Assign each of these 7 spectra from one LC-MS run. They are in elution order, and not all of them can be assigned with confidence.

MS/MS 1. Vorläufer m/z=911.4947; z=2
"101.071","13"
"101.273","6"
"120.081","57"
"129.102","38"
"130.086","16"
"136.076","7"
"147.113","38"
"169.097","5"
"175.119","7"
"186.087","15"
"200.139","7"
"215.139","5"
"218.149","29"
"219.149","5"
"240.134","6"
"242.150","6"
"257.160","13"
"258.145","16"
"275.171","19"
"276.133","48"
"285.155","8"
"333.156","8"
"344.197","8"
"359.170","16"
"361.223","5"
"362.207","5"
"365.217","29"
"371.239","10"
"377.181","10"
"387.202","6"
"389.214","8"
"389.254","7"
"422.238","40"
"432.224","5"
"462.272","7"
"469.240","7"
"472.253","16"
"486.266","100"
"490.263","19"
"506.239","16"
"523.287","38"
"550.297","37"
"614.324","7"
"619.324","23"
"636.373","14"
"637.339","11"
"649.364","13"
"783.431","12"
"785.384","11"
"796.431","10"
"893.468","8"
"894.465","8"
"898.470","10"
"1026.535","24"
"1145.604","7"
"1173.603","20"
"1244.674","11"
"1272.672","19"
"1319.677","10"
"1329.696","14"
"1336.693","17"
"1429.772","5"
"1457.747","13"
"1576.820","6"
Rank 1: RLTN(+0.98)QGNLQFVGQFAK
How sure: strong, 90%
Chemical formula: C81H128N24O24
Theoretical neutral mass: 1820.9533 Da
Annotated peaks:
147.113	y1
218.149	y2
365.217	y3
550.297	y5
649.364	y6
796.431	y7
1336.693	y12
371.239	b3
486.266	b4
614.324	b5
785.384	b7
898.470	b8
1026.535	b9
1173.603	b10
1272.672	b11
1329.696	b12
1457.747	b13
129.102	y1-H2O
130.086	y1-NH3
200.139	y2-H2O
1319.677	y12-NH3
469.240	b4-NH3
1145.604	a10
1244.674	a11
186.087	internal QG
215.139	internal LT
242.150	internal LQ
276.133	internal QF
285.155	internal GNL
333.156	internal GQF
389.214	internal LQF
432.224	internal QFVG
101.071	imm. Q
120.081	imm. F

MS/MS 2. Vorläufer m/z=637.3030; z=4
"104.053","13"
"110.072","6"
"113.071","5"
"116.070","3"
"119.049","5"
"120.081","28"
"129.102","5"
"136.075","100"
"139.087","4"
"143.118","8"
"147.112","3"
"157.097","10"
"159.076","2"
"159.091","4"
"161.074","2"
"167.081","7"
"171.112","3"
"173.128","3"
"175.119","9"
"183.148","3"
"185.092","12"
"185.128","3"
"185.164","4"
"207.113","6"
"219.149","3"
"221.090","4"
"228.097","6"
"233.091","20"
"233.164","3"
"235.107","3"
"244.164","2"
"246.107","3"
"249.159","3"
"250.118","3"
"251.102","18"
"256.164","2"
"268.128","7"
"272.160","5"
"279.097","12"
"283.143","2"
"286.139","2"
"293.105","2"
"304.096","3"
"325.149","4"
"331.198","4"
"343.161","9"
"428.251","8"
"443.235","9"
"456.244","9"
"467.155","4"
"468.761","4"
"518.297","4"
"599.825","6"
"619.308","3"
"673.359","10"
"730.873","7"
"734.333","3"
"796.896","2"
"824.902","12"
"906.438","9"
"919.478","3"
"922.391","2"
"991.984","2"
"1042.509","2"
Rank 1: YDPSTGIYGMDFYVHLSRPGNR via the M+1 peak
How sure: strong, 90%
Chemical formula: C114H165N31O34S
Theoretical neutral mass: 2544.1856 Da
Annotated peaks:
175.119	y1
443.235	y4
468.761	y8²⁺
518.297	y9²⁺
599.825	y10²⁺
673.359	y11²⁺
730.873	y12²⁺
824.902	y14²⁺
906.438	y15²⁺
279.097	b2
734.333	b7
919.478	y8-NH3
251.102	a2
143.118	internal GI-CO
157.097	internal PS-CO
159.076	internal TG
167.081	internal PS-H2O
171.112	internal GI
185.092	internal PS
221.090	internal YG
228.097	internal STG-H2O
246.107	internal STG
268.128	internal PST-H2O
272.160	internal TGI
286.139	internal PST
304.096	internal GMD
343.161	internal PSTG
456.244	internal PSTGI
619.308	internal PSTGIY
104.053	imm. M
110.072	imm. H
120.081	imm. F
136.075	imm. Y

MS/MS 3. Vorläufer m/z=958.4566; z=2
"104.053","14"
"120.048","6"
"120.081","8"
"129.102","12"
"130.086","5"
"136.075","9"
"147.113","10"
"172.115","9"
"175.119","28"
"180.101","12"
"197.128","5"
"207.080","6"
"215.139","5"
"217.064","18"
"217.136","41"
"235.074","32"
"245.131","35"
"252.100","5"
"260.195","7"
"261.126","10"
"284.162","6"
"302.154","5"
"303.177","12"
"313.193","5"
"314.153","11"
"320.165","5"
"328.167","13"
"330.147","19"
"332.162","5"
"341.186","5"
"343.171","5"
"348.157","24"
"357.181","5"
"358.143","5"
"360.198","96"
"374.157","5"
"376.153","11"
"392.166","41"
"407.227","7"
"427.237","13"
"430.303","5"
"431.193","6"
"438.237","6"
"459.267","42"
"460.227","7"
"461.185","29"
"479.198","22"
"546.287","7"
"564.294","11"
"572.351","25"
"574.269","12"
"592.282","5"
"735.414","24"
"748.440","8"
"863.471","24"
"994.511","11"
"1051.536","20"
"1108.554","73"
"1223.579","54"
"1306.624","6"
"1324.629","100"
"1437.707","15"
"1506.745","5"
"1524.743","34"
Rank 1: none found

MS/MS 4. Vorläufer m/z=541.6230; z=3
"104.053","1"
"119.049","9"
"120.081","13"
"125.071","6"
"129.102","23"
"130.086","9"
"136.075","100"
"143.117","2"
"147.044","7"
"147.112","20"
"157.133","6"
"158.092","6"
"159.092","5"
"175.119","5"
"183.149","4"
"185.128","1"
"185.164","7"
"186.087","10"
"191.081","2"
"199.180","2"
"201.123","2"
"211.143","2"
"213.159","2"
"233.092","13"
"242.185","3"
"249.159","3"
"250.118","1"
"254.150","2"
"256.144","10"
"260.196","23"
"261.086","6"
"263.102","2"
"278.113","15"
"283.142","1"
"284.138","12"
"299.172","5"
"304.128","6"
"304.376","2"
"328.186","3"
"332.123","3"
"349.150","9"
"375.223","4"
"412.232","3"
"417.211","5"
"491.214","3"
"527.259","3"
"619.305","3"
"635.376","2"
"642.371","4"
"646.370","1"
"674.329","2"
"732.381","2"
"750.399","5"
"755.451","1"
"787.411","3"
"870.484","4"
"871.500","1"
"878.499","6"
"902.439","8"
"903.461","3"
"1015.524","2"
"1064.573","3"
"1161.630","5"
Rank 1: not identified

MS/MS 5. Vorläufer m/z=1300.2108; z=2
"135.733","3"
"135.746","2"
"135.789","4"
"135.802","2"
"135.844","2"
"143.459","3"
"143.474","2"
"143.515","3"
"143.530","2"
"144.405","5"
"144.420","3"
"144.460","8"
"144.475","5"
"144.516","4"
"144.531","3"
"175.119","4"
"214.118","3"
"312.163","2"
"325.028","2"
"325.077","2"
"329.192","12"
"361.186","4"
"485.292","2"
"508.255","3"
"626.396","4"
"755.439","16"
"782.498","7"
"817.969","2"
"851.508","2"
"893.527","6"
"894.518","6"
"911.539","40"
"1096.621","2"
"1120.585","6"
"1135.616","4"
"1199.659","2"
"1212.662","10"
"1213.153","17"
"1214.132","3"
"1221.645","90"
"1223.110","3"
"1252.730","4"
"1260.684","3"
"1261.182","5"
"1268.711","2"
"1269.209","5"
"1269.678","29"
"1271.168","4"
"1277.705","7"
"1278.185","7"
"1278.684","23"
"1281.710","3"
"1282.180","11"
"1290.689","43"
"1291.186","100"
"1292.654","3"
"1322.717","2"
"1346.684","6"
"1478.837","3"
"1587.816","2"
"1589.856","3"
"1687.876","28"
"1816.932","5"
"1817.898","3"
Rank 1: NVFFIGATNRPELLDEALLRPGR via the M+1 peak
How sure: very strong, 99%
Chemical formula: C117H188N34O33
Theoretical neutral mass: 2597.4078 Da
Annotated peaks:
175.119	y1
329.192	y3
485.292	y4
782.498	y7
911.539	y8
1252.730	y11
1478.837	y13
817.969	y14²⁺
214.118	b2
361.186	b3
508.255	b4
1120.585	b10
1346.684	b12
1687.876	b15
1816.932	b16
1135.616	b20²⁺
1212.662	b22²⁺
312.163	y3-NH3
893.527	y8-H2O
894.518	y8-NH3
1291.186	prec-NH3²⁺
1213.153	b22²⁺ isotope

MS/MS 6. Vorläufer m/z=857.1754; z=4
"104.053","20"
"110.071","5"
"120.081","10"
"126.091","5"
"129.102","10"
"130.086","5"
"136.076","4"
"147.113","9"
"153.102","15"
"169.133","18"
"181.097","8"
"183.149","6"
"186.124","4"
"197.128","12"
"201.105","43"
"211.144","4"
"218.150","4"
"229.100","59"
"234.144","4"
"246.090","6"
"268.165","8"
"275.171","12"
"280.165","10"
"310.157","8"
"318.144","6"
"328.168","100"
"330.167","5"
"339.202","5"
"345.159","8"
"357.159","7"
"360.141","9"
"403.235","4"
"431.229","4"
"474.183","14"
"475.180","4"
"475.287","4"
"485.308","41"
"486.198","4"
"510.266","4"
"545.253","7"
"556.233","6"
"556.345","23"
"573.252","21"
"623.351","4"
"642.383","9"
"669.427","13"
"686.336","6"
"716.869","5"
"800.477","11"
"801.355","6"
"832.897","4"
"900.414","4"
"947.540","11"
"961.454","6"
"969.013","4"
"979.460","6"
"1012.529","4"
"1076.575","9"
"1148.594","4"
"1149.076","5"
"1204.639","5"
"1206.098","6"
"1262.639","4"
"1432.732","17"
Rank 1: MPVPMMNVINGGEHAGNKLPMQEFM(+15.99)IAPVGAK via the M+1 peak
How sure: very weak, 25%
Lower-ranked matches: MPVPMMNVINGGEHAGNKLPM(+15.99)QEFMIAPVGAK via the M+1 peak (very weak, 25%)
Annotated peaks, assuming the first:
147.113	y1
218.150	y2
275.171	y3
229.100	b2
328.168	b3
900.414	b8
129.102	y1-H2O
130.086	y1-NH3
310.157	b3-H2O
201.105	a2
169.133	internal PV-CO
183.149	internal LP-CO
197.128	internal PV
211.144	internal LP
246.090	internal MN
268.165	internal APV
345.159	internal MNV
357.159	internal PMQ
360.141	internal PMM
474.183	internal PMMN
486.198	internal PMQE
573.252	internal PMMNV
686.336	internal PMMNVI
104.053	imm. M
110.071	imm. H
120.081	imm. F

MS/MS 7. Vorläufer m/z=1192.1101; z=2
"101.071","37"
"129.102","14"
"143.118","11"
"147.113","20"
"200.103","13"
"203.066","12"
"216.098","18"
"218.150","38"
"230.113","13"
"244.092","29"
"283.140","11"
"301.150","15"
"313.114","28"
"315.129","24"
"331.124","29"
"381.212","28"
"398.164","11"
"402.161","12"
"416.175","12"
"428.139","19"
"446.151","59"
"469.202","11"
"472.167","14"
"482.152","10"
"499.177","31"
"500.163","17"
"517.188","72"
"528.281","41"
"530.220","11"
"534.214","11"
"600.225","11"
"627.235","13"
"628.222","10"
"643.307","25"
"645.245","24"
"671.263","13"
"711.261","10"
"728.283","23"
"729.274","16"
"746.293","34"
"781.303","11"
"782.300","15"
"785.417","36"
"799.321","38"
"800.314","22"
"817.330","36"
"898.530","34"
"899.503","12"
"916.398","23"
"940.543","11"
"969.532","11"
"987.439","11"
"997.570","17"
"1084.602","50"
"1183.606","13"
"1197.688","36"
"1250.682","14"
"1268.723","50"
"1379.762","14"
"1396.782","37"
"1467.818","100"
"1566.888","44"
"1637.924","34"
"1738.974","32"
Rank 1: DSQEAQTAVAQ(+0.98)ALAVLKEFYAK via the M+1 peak
How sure: weak, 45%
Lower-ranked matches: DSQEAQ(+0.98)TAVAQALAVLKEFYAK via the M+1 peak (very weak, 30%); DSQEAQTAVAQALAVLKEFYAK via the M+2 peak (very weak, 10%)
Annotated peaks, assuming the first:
147.113	y1
218.150	y2
381.212	y3
528.281	y4
785.417	y6
997.570	y8
203.066	b2
331.124	b3
129.102	y1-H2O
313.114	b3-H2O
101.071	imm. Q

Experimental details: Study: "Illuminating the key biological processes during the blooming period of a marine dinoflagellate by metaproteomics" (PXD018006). The sample was taken from Prorocentrum donghaiense. Recorded for this sample: material: cells (field phytoplankton); setting: coastal sea, dinoflagellate bloom area; extract: tryptic peptides, high-pH reversed-phase fraction. The protease here was trypsin. Instrument: Q Exactive HF, HCD.